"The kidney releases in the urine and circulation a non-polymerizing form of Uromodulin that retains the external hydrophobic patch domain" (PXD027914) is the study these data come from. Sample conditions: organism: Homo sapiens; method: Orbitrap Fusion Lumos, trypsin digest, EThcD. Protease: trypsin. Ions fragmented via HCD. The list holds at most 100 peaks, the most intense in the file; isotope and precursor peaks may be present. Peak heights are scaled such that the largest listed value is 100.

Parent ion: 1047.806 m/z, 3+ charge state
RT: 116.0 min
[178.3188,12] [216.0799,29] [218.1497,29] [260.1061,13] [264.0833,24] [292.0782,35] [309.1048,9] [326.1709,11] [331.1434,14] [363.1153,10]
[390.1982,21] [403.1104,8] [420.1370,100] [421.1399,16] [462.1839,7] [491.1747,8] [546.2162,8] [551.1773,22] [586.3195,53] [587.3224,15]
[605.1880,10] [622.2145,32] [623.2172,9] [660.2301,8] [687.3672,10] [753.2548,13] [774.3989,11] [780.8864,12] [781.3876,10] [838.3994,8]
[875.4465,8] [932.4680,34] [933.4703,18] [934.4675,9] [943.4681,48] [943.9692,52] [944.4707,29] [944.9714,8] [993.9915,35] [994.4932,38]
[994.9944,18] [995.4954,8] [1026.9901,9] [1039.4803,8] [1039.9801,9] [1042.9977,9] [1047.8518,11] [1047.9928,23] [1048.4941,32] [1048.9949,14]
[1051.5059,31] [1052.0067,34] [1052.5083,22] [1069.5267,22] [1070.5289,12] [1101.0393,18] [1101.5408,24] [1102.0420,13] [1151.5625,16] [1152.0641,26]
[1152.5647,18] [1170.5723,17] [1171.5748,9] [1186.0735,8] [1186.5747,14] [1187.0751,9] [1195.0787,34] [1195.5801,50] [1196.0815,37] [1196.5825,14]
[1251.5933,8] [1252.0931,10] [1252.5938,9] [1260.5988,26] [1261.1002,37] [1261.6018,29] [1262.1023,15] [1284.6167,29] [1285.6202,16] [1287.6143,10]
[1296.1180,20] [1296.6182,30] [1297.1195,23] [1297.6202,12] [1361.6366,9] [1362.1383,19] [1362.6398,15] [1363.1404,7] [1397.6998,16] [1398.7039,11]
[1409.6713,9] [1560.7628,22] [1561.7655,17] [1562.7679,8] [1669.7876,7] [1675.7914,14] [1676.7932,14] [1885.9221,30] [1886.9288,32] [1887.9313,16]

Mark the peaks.
218.1497: y2
260.1061: int(MQ)
264.0833: a2
292.0782: b2
326.1709: int(PID)
331.1434: int(QMA)
390.1982: y4
403.1104: b3-NH3
420.1370: b3
421.1399: b3 13C
462.1839: int(MQMA)
551.1773: b4
586.3195: y6
587.3224: y6 13C
605.1880: b5-NH3
622.2145: b5
623.2172: b5 13C
687.3672: y7
753.2548: b6
774.3989: y8
780.8864: y15++
781.3876: y15++ 13C
838.3994: y16++
875.4465: y9
932.4680: y10
933.4703: y10 13C
934.4675: y10 13C2
943.4681: y18++
943.9692: y18++ 13C
944.4707: y18++ 13C2
944.9714: y18++ 13C3
993.9915: y19++
994.4932: y19++ 13C
994.9944: y19++ 13C2
995.4954: y19++ 13C3
1042.9977: y20-NH3++
1051.5059: y20++
1052.0067: y20++ 13C
1052.5083: y20++ 13C2
1069.5267: y11
1070.5289: y11 13C
1101.0393: y21++
1101.5408: y21++ 13C
1102.0420: y21++ 13C2
1151.5625: y22++
1152.0641: y22++ 13C
1152.5647: y22++ 13C2
1170.5723: y12
1171.5748: y12 13C
1186.0735: y23-H2O++
1186.5747: y23-NH3++
1187.0751: y23-NH3++ 13C
1195.0787: y23++
1195.5801: y23++ 13C
1196.0815: y23++ 13C2
1196.5825: y23++ 13C3
1251.5933: y24-H2O++
1252.0931: y24-H2O++ 13C
1252.5938: y24-H2O++ 13C2
1260.5988: y24++
1261.1002: y24++ 13C
1261.6018: y24++ 13C2
1262.1023: y24++ 13C3
1284.6167: y13
1285.6202: y13 13C
1287.6143: y25-NH3++
1296.1180: y25++
1296.6182: y25++ 13C
1297.1195: y25++ 13C2
1297.6202: y25++ 13C3
1361.6366: y26++
1362.1383: y26++ 13C
1362.6398: y26++ 13C2
1363.1404: y26++ 13C3
1397.6998: y14
1398.7039: y14 13C
1560.7628: y15
1561.7655: y15 13C
1562.7679: y15 13C2
1675.7914: y16
1676.7932: y16 13C
1885.9221: y18
1886.9288: y18 13C
1887.9313: y18 13C2

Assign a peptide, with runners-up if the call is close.
C(+57.02)MQMAMSTVDTPIDYLNTHGTSTPVGDAK
Match confidence: 0.99

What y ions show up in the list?
y2, y4, y6, y7, y8, y9, y10, y11, y12, y13, y14, y15, y16, y18, y19, y20, y21, y22, y23, y24, y25 and y26.

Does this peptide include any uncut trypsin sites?
No site was missed.